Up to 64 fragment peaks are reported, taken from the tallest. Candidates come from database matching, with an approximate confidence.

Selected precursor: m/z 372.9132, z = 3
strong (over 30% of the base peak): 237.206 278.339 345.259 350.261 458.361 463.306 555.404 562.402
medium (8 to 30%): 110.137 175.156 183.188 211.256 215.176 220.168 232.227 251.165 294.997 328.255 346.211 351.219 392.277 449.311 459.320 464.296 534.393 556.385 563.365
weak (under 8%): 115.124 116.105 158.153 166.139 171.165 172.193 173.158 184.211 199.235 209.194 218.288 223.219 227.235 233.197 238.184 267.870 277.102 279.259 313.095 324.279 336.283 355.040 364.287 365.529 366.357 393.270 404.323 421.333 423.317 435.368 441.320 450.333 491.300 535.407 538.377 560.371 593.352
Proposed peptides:
  VHILVPLIGR [0.60]
Precursor neutral mass: 1115.718 Da
Peak identities: 463.306 b4

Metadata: Recorded for this sample: run type: standard. Precursor fragmentation: HCD. No biological sample was used; the peptides were synthesised.